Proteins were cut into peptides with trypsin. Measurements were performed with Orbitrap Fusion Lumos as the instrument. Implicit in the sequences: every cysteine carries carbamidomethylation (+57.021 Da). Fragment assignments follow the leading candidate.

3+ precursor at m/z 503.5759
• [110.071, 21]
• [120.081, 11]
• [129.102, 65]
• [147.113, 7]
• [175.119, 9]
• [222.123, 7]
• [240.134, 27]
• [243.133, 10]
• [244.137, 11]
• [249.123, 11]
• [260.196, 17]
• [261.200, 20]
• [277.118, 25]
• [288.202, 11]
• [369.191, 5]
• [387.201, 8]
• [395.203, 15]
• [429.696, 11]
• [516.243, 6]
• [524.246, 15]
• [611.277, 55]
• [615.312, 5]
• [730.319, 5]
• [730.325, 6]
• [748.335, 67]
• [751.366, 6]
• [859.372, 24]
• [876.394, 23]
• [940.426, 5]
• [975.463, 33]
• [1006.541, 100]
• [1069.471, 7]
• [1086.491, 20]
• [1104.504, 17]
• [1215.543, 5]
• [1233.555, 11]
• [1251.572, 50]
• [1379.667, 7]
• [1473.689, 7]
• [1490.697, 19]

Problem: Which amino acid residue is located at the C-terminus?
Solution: Arginine (R).

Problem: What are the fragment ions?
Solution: {"y1": 175.119, "y3": 395.203, "y4": 524.246, "y5": 611.277, "y6": 748.335, "y7": 876.394, "y8": 975.463, "y9": 1104.504, "y10": 1251.572, "y11": 1379.667, "y6-H2O": 730.325, "y7-NH3": 859.372, "y7-H2O++": 429.696, "y9-H2O": 1086.491, "y10-H2O": 1233.555, "b2-H2O": 240.134, "b3-H2O": 387.201, "b4-H2O": 516.243, "b5-H2O": 615.312, "internal FE-CO": 249.123, "internal FE": 277.118, "imm H": 110.071, "imm F": 120.081}

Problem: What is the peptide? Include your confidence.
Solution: EKFEVQHSEGYR
Reliability: high

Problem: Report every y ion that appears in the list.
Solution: y1, y3, y4, y5, y6, y7, y8, y9, y10 and y11.

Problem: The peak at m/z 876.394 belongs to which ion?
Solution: m/z 876.394: y7, the last 7 residues (QHSEGYR), charge 1+.